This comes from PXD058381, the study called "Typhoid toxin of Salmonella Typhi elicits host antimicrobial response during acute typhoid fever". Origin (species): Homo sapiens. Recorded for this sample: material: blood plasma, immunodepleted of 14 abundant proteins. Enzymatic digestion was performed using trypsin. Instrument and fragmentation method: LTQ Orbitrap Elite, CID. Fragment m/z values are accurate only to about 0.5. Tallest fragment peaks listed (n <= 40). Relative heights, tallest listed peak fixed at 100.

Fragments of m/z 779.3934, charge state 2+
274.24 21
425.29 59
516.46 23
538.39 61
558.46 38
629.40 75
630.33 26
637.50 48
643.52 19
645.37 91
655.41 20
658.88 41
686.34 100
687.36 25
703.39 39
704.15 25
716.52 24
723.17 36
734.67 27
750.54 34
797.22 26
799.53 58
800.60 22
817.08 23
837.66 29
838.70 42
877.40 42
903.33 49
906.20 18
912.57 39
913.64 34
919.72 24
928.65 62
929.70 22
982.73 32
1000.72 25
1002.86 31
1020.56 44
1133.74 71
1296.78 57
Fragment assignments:
425.29 → y(3)
538.39 → y(4)
637.50 → y(5)
643.52 → y(11)++
703.39 → b(6)-H2O
750.54 → y(6)
837.66 → y(7)
1020.56 → b(9)
1133.74 → b(10)
1296.78 → b(11)
Match: (fo)-EDFTSLSLVLYSR
Confidence in the match: very likely, 85%
Formula: C70H108N16O24
Precursor error: +0.0 ppm
Bonds covered: 7 of 12
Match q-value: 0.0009
Order not fixed by the main ion series: E1-D2, F3-L6, S12-R13